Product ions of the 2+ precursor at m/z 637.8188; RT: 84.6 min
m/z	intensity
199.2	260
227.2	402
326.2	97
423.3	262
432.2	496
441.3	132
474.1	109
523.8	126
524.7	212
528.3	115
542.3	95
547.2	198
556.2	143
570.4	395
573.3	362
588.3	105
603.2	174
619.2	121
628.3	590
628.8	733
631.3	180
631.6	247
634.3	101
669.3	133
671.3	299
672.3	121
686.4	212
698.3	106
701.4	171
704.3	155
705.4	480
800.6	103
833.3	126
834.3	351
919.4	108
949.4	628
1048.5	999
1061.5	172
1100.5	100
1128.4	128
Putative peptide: LLVDEASDWAR
Match probability: 0.99
Theoretical neutral mass: 1273.6303 Da; Backbone bonds with an ion: 8 of 10; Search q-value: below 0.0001; Protein: Uncharacterized protein (AB1Y20_008446, A0AB34IQI5); Neutral mass: 1273.623 Da; Residues whose order the peaks leave open: W9-A10
Labelled peaks:
199.2	260	a2
227.2	402	b2
326.2	97	b3
423.3	262	b4-H2O
432.2	496	y3
441.3	132	b4
474.1	109	?
523.8	126	?
524.7	212	y9^2
528.3	115	?
542.3	95	?
547.2	198	y4
556.2	143	?
570.4	395	b5
573.3	362	?
588.3	105	?
603.2	174	?
619.2	121	?
628.3	590	?
628.8	733	precursor-H2O^2
631.3	180	?
631.6	247	?
634.3	101	y5
669.3	133	?
671.3	299	?
672.3	121	?
686.4	212	?
698.3	106	?
701.4	171	?
704.3	155	?
705.4	480	y6
800.6	103	?
833.3	126	?
834.3	351	y7
919.4	108	?
949.4	628	y8
1048.5	999	y9
1061.5	172	?
1100.5	100	b10
1128.4	128	?

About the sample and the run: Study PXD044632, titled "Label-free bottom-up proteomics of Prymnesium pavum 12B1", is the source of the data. The sample was prepared from Prymnesium parvum. Lyophilized cells lysed in urea/SDS buffer, sonicated, reduced (DTT), alkylated (IAA), trypsin digested; nanoLC C18 (150 mm) 183-min gradient, Orbitrap Fusion positive mode, data-dependent HCD with ion-trap MS2. Recorded for this sample: strain: 12B1; material: lyophilized cell pellet; extract: tryptic peptides (urea/SDS lysate). Proteins were cut into peptides with trypsin. Fragmentation by CID; spectra measured on Orbitrap Fusion. Low-resolution MS/MS; allow 0.5 m/z on fragment masses.